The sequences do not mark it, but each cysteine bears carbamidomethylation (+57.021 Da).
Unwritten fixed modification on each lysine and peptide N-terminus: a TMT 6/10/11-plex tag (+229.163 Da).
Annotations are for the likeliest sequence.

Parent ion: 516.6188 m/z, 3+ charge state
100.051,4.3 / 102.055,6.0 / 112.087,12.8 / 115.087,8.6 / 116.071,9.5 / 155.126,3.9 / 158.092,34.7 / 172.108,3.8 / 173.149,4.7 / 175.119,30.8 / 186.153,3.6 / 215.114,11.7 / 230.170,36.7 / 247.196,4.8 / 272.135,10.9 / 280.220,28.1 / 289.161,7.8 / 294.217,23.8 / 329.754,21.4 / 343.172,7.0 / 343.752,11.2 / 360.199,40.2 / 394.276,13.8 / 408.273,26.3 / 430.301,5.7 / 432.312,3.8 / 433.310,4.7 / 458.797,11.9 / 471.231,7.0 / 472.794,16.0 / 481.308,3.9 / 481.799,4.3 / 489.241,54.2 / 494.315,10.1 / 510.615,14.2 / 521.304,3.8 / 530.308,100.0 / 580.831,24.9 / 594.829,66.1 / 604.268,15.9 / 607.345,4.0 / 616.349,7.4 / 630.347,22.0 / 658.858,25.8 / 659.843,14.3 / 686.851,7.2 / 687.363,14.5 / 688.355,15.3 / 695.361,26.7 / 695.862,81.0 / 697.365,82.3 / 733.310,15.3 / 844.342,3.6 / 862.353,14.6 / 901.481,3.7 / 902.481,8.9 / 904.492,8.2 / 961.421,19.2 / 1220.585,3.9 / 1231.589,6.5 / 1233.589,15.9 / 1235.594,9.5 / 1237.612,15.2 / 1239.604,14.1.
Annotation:
y1+ 175.119
y3+ 289.161
y4+ 360.199
y5+ 489.241
y6+ 604.268
y7+ 733.310
y8+ 862.353
y9+ 961.421
b1++ 294.217
b2++ 343.752
b3++ 408.273
b4++ 472.794
b5++ 530.308
b6++ 594.829
b7++ 630.347
b8++ 658.858
b9++ 687.363
y1-NH3+ 158.092
y2-NH3+ 215.114
y3-NH3+ 272.135
y4-NH3+ 343.172
y5-H2O+ 471.231
y8-H2O+ 844.342
b5-H2O++ 521.304
precursor-H2O+++ 510.615
immonium E 102.055
immonium R-NH3 112.087
tag ion 230.170
Proposed peptide: KVEEDEAGGR - 99%
Error: -0.7 ppm
Share of listed intensity explained: 57%
Bonds covered: 9 of 9
Organism: Rattus norvegicus
Precursor neutral mass: 1546.835 Da
Order taken from the database: none

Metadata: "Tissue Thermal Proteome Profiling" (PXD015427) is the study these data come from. Sample organism: Rattus norvegicus. The digesting enzyme was trypsin. Recorded with HCD fragmentation (instrument: Q Exactive).